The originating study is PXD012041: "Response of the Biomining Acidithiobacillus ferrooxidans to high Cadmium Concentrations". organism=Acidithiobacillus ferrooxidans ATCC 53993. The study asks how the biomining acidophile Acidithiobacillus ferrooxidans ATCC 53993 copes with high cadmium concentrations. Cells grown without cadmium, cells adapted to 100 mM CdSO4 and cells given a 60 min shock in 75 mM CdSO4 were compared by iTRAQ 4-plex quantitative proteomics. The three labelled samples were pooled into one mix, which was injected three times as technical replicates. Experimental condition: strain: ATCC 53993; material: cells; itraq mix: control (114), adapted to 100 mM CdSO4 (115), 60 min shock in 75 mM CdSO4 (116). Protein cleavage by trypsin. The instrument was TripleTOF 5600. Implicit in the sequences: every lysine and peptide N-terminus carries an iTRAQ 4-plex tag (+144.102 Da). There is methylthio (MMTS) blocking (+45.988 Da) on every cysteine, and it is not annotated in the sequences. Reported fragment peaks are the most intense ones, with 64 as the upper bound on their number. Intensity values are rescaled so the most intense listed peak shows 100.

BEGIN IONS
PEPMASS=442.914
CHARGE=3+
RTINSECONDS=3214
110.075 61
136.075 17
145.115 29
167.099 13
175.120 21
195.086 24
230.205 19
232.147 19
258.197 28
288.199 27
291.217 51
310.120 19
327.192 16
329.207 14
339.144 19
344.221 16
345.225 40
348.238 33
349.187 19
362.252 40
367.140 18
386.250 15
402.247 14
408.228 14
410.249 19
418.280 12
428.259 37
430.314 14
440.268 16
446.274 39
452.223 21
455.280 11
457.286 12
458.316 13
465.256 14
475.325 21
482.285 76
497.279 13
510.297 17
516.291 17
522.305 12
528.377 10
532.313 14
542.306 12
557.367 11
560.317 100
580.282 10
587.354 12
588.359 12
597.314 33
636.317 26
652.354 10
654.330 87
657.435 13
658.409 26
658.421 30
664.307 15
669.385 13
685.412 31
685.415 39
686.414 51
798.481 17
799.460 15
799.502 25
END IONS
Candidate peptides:
* LSTNIGDGHIR (confidence 0.99)
Modified residues: only the fixed ones; Theoretical neutral mass: 1325.7173 Da; Share of listed intensity explained: 38%
Fragment annotation:
y1+	175.120
b1+	258.197
y2+	288.199
b2+	345.225
internal GDGH	367.140
y3-NH3+	408.228
a3+	418.280
b3-H2O+	428.259
b3+	446.274
y4-NH3+	465.256
y4+	482.285
b4-H2O+	542.306
b4+	560.317
y5-NH3+	580.282
y5+	597.314
y6-H2O+	636.317
y6+	654.330